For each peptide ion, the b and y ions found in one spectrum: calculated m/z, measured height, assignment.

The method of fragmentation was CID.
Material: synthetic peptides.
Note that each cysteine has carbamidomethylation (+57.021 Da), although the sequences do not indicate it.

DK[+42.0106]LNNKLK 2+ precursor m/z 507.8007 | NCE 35
```
450.287 999 y7²⁺
729.462 729 y6
868.489 450 b7
286.140 380 b2
616.378 370 y5
399.224 190 b3
260.197 100 y2
755.405 80 b6
502.335 70 y4
147.113 50 y1
627.310 50 b5
388.292 40 y3
434.748 20 b7²⁺
513.267 20 b4
```

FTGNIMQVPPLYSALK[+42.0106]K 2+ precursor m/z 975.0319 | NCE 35
```
1058.625 999 y9
891.439 300 b8
1157.693 140 y10
1416.792 80 y12
751.435 40 y6
792.371 40 b7
1285.751 40 y11
533.272 30 b5
588.372 30 y5
901.979 30 b16²⁺
961.572 30 y8
1361.692 30 b12
643.379 20 y11²⁺
664.312 20 b6
708.900 20 y12²⁺
1198.629 20 b11
529.816 10 y9²⁺
850.974 10 y15²⁺
864.519 10 y7
1529.876 10 y13
1632.845 10 b15
```

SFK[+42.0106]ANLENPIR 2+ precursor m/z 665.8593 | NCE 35
```
926.505 999 y8
548.809 839 y9²⁺
385.256 769 y3
499.299 689 y4
628.341 639 y5
855.468 609 y7
405.213 509 b3
946.463 300 b8
741.425 260 y6
703.377 250 b6
832.420 240 b7
476.250 230 b4
1156.600 190 b10
1096.611 150 y9
590.293 110 b5
371.216 60 y6²⁺
416.714 50 b7²⁺
235.108 30 b2
622.343 30 y10²⁺
288.203 20 y2
1043.516 20 b9
```

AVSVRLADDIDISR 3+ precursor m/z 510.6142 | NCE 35
```
680.365 999 y12²⁺
490.262 330 y4
171.113 60 b2
375.235 50 y3
520.790 50 b10²⁺
636.849 50 y11²⁺
927.489 50 b9
349.221 40 b7²⁺
464.248 40 b9²⁺
578.304 40 b11²⁺
833.400 40 y7
452.722 30 y8²⁺
603.346 30 y5
262.151 20 y2
302.177 20 y5²⁺
417.204 20 y7²⁺
587.315 20 y10²⁺
626.398 20 b6
697.436 20 b7
718.373 20 y6
406.735 10 b8²⁺
729.899 10 y13²⁺
812.462 10 b8
```

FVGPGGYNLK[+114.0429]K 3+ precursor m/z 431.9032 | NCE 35
```
524.283 999 y9²⁺
495.772 160 y8²⁺
247.144 110 b2
515.261 40 b6
573.817 40 y10²⁺
304.166 30 b3
389.251 20 y2
502.335 20 y3
308.692 10 y4²⁺
390.224 10 y5²⁺
418.735 10 y6²⁺
447.246 10 y7²⁺
458.240 10 b5
616.378 10 y4
```

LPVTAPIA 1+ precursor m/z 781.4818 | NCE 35
```
482.297 999 b5
692.434 360 b7
300.192 250 y3
472.277 90 y5
371.229 60 y4
668.398 60 y7
411.260 50 b4
579.350 50 b6
310.213 30 b3
571.345 10 y6
```

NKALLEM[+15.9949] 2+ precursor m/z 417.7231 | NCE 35
```
408.180 999 y3
427.266 649 b4
592.301 549 y5
540.350 380 b5
669.393 340 b6
243.145 310 b2
295.096 250 y2
166.053 200 y1
521.264 110 y4
314.182 80 b3
335.200 20 b6²⁺
360.702 10 y6²⁺
720.396 10 y6
```

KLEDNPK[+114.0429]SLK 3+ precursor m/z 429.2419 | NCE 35
```
343.713 999 y5²⁺
347.229 699 y3
570.306 330 b9²⁺
579.312 280 y9²⁺
400.735 260 y6²⁺
486.256 230 b4
600.299 200 b5
349.179 160 b6²⁺
470.248 160 b7²⁺
513.764 160 b8²⁺
260.197 150 y2
147.113 130 y1
371.229 130 b3
686.420 120 y5
589.367 80 y4
242.186 50 b2
522.770 50 y8²⁺
697.352 50 b6
130.602 40 y2²⁺
458.248 40 y7²⁺
243.632 30 b4²⁺
300.653 30 b5²⁺
915.489 10 y7
```

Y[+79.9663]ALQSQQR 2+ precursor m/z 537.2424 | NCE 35
```
518.268 999 y4
646.327 609 y5
315.074 430 b2
428.158 430 b3
759.411 300 y6
556.217 280 b4
380.209 240 y6²⁺
303.178 190 y2
431.236 170 y3
899.366 130 b7
771.307 100 b6
175.119 70 y1
643.249 70 b5
415.728 50 y7²⁺
830.448 30 y7
```

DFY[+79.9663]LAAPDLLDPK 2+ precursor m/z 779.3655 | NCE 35
```
761.291 999 b6
797.440 959 y7
868.477 470 y8
690.253 350 b5
939.515 210 y9
506.132 130 b3
1052.599 130 y10
1314.565 130 b11
619.216 120 b4
648.318 100 y11²⁺
1199.538 80 b10
585.361 50 y5
244.166 40 y2
1295.628 40 y11
359.193 30 y3
721.852 30 y12²⁺
472.277 20 y4
700.388 20 y6
973.370 20 b8
1086.454 20 b9
1411.618 20 b12
```

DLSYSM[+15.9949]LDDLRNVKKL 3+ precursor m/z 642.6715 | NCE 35
```
849.448 999 y14²⁺
805.932 270 y13²⁺
724.401 230 y12²⁺
435.798 80 y7²⁺
493.311 50 y8²⁺
607.367 50 y10²⁺
229.118 40 b2
316.150 30 b3
680.884 30 y11²⁺
897.956 30 b15²⁺
550.825 20 y9²⁺
870.588 20 y7
1056.419 20 b9
260.197 10 y2
769.861 10 b13²⁺
941.392 10 b8
```

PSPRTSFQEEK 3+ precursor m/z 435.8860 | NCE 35
```
561.283 999 y9²⁺
604.799 330 y10²⁺
515.751 170 b9²⁺
276.155 90 y2
185.092 80 b2
580.273 50 b10²⁺
451.230 20 b8²⁺
```

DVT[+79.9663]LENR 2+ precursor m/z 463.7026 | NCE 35
```
712.303 999 y5
418.204 559 y3
215.103 310 b2
406.189 230 y6²⁺
289.162 190 y2
531.289 160 y4
396.117 150 b3
638.243 100 b5
509.201 90 b4
175.119 30 y1
356.655 30 y5²⁺
752.286 20 b6
```

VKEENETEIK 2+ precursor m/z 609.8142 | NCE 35
```
991.458 999 y8
560.280 490 y9²⁺
959.432 290 b8
862.415 260 y7
260.197 170 y2
733.373 160 y6
1072.516 130 b9
228.171 110 b2
490.287 100 y4
357.213 70 b3
486.256 50 b4
729.341 50 b6
415.698 30 b7²⁺
619.330 30 y5
389.239 20 y3
496.233 20 y8²⁺
830.389 20 b7
```